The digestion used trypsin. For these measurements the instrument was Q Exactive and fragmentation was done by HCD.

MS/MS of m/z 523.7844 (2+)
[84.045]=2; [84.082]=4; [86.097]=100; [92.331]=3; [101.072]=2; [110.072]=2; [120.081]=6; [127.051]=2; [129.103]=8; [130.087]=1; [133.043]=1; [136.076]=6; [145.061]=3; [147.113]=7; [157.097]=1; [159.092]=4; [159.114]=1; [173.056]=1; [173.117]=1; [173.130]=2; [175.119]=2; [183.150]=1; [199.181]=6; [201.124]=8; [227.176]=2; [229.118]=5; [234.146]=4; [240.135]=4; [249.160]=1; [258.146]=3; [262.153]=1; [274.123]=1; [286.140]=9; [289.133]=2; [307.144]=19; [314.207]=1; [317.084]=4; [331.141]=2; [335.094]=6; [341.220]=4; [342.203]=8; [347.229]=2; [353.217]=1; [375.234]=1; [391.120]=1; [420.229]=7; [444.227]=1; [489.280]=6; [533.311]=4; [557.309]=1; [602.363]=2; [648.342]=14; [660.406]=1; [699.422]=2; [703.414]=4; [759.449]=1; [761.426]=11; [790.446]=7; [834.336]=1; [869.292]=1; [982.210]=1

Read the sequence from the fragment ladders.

Precursor neutral mass is 1045.554 Da (m/z 523.7844, charge state 2+).

In the y series, reading runs from the C-terminus and begins at water plus a proton (19.018):
y1 147.113: +128.095 = K
y2 307.144: +160.031 = C(+57.02)
y3 420.229: +113.085 = L/I
y4 533.311: +113.082 = L/I
y5 648.342: +115.031 = D
y6 761.426: +113.084 = L/I
Delta mass, final y ion to intact peptide (MH+): 285.14 = possibly E + R, or V + W (order not shown)

b series from the N-terminal end, starting value H+ (1.007):
b2 173.056: +172.049 = possibly D + G (order not shown)
b3 286.140: +113.084 = L/I

From these steps alone: (172.049 Da)LLDLLC(cam)K. Leu and Ile weigh the same, so both are written L.

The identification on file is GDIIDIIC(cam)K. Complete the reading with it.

172.049: GD, 172.048 by calculation
The whole peptide comes to 1045.548 Da, against 1045.554 measured.

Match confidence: 0.99
Assigned peaks:
* 147.113 = y1
* 307.144 = y2
* 420.229 = y3
* 533.311 = y4
* 648.342 = y5
* 761.426 = y6
* 173.056 = b2
* 286.140 = b3
* 129.103 = y1-H2O
* 130.087 = y1-NH3
* 289.133 = y2-H2O
* 145.061 = a2
* 258.146 = a3
* 199.181 = internal II-CO
* 201.124 = internal DI-CO
* 227.176 = internal II
* 229.118 = internal DI
* 274.123 = internal IC(cam)
* 342.203 = internal DII
* 84.082 = K-NH3 immonium
* 86.097 = L/I immonium
* 133.043 = C(cam) immonium